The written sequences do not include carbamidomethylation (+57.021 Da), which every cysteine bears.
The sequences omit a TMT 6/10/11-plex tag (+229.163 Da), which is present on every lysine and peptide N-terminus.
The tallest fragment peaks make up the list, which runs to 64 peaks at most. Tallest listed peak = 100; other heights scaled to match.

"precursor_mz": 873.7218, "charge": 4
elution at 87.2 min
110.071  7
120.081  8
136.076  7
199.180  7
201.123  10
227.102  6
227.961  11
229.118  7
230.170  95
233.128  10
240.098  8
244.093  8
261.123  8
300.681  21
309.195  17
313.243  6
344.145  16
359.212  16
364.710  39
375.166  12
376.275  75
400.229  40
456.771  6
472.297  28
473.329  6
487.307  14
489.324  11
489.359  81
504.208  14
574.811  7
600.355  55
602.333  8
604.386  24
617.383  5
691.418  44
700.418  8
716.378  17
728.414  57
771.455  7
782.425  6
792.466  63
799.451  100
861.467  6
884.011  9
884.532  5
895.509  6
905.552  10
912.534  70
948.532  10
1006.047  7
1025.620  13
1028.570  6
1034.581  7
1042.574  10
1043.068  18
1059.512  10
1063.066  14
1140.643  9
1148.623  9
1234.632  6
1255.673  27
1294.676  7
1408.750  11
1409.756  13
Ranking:
#1 ELQQALIDDINDEKPYNEITSDIK, 99%
PTMs: only the fixed ones | Monoisotopic mass: 3490.8651 Da | Error: -2.0 ppm | Explained intensity: 77% | Backbone bonds with an ion: 16 of 23 | From protein: Protein krasavietz (kra, Q9VNE2) | Location: 257-280 | Species: Drosophila melanogaster | Observed mass: 3490.858 Da
Annotation:
imm Y 136.076
int ID-CO 201.123
int ID 229.118
tag ion 230.170
int PY-CO 233.128
int NE 244.093
int PY 261.123
int IDD 344.145
b1 359.212
int PYN 375.166
y1 376.275
b2 472.297
int EK 487.307
y2 489.359
int PYNE 504.208
b3 600.355
int DEK 602.333
y3 604.386
y4 691.418
a4 700.418
int NDEK 716.378
b4 728.414
a5 771.455
b5-NH3 782.425
y5 792.466
b5 799.451
b6-NH3 895.509
y6 905.552
b6 912.534
b7 1025.620
b14^2 1042.574
b14^2 M+1 1043.068
b8 1140.643
b9 1255.673
y9-NH3 1294.676
y10 1408.750
y10 M+1 1409.756

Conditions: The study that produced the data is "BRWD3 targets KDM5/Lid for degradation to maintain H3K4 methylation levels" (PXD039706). The biological material was derived from Drosophila melanogaster. Recorded for this sample: material: embryos; time: 18-24 h after egg laying; extract: anti-HA immunoprecipitation; mixed conditions: BRWD3-HA IP and Oregon-R control IP, 3 replicates each. Digestion protease: trypsin. The instrument was Orbitrap Fusion, and the fragmentation method was HCD.